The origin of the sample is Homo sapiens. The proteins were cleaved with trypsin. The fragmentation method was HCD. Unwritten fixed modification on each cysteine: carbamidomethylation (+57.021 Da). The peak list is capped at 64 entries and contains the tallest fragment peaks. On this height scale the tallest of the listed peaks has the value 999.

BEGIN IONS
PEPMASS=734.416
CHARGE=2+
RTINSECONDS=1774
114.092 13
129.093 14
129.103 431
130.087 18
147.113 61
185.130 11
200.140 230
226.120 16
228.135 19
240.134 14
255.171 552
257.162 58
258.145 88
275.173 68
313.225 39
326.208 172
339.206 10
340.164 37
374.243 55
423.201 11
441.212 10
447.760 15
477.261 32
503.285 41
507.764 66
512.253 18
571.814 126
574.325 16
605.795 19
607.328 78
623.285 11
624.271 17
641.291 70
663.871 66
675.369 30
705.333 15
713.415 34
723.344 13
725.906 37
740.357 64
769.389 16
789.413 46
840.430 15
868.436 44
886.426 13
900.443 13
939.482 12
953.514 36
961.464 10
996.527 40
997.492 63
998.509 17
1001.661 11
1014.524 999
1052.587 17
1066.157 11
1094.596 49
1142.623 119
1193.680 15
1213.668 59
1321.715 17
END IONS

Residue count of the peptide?
Its length is 13 residues.

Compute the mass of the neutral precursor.
(m/z − 1.00728) × 2 = 1466.817 Da.

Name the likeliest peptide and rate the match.
(+42.01)-VLAKPQNTAEVQK 0.99

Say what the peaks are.
- y1, 147.113
- y2, 275.173
- y3, 374.243
- y4, 503.285
- y5, 574.325
- y6, 675.369
- y7, 789.413
- y9, 1014.524
- y9^2+, 507.764
- y10, 1142.623
- y10^2+, 571.814
- y11, 1213.668
- y11^2+, 607.328
- y12^2+, 663.871
- b2, 255.171
- b3, 326.208
- b8^2+, 447.760
- b10, 1094.596
- b12, 1321.715
- y1-H2O, 129.103
- y1-NH3, 130.087
- y2-H2O, 257.162
- y2-NH3, 258.145
- y8-NH3, 900.443
- y9-H2O, 996.527
- y9-NH3, 997.492
- a1, 114.092
- p-NH3^2+, 725.906
- int(LA), 185.130
- int(AK), 200.140
- int(PQ), 226.120
- int(VQ), 228.135
- int(LAK), 313.225
- int(PQN), 340.164
- int(PQNT), 441.212
- int(PQNTAE), 641.291

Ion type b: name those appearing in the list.
b2, b3, b8, b10 and b12.